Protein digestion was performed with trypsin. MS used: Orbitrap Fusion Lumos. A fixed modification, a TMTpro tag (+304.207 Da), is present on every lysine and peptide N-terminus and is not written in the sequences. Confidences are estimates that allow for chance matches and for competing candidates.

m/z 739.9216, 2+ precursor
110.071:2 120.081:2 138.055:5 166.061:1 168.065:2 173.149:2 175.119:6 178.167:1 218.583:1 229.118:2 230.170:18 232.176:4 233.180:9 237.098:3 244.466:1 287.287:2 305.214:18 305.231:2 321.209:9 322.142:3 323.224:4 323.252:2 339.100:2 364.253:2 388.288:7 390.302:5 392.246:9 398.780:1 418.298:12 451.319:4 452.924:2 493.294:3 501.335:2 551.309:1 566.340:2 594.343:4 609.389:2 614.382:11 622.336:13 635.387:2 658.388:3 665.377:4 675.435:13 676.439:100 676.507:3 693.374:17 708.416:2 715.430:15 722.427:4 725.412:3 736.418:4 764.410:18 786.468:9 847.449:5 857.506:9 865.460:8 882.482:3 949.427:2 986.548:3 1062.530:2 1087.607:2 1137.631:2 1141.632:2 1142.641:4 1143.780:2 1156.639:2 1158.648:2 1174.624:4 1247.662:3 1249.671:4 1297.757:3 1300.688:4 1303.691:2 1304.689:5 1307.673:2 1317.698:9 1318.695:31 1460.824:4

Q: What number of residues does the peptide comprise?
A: 8 residues.

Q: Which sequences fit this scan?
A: STEAATKY, 99%

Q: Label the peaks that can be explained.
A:
305.214	tag ion
364.253	a1
392.246	b1
493.294	b2
594.343	a3
614.382	y2
622.336	b3
665.377	a4
693.374	b4
715.430	y3
736.418	a5
764.410	b5
786.468	y4
847.449	b6-H2O
857.506	y5
865.460	b6
986.548	y6
1297.757	b7

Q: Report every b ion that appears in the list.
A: b1, b2, b3, b4, b5, b6 and b7.

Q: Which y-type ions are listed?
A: y2, y3, y4, y5 and y6.

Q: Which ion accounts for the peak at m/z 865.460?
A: The peak at m/z 865.460 is the ion b6, which here means the first 6 residues (STEAAT), charge 1+.